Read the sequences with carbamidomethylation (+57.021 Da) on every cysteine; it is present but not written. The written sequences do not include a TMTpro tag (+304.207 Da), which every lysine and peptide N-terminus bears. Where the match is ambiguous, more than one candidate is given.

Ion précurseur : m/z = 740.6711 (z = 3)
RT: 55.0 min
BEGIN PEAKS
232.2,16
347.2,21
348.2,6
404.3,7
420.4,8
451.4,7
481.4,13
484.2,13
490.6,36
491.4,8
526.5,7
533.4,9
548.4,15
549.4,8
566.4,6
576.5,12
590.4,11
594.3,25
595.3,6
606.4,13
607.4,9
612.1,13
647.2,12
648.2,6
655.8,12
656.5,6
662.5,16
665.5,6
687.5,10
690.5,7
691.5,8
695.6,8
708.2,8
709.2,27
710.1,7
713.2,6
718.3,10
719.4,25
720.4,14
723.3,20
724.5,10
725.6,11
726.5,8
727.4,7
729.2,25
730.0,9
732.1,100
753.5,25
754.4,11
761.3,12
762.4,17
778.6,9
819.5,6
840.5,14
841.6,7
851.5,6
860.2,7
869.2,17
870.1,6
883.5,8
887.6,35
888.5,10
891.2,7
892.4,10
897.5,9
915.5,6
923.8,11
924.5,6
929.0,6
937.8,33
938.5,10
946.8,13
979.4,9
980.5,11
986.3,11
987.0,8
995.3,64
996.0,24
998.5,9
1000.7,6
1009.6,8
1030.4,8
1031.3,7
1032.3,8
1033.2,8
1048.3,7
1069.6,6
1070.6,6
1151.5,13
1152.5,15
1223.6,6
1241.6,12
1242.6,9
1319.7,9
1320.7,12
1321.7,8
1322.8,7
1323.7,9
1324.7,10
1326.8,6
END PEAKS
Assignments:
y2: 232.2
y3: 347.2
y4: 484.2
y5: 647.2
y6: 761.3
y7: 892.4
y8: 979.4
y10: 1151.5
y10++: 576.5
y12: 1323.7
y12++: 662.5
b1: 404.3
b2: 533.4
b3: 590.4
b4: 753.5
b5: 840.5
b6: 897.5
b7: 998.5
b8: 1069.6
b10: 1241.6
b14++: 869.2
b15++: 937.8
b16++: 995.3
b7-H2O: 980.5
b10-H2O: 1223.6
b13-H2O++: 778.6
y5 isotope: 648.2
b4 isotope: 754.4
b5 isotope: 841.6
b10 isotope: 1242.6
Sequences that fit: {"VEGYSGTAGDSMNYHN(+0.98)GR": "99%"}
Mass error: +1.8 ppm | Matched intensity: 33% | Bonds covered: 15 of 17 | Neutral mass: 2218.991 Da

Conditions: The sample derives from Rattus norvegicus. Recorded for this sample: material: neurointermediate lobe of pituitary; strain: Sprague Dawley; fraction: 12. Proteolytic enzyme: trypsin. Instrument: Orbitrap Fusion Lumos (fragmentation by CID). Fragments were measured at unit resolution, so match them within 0.5 m/z.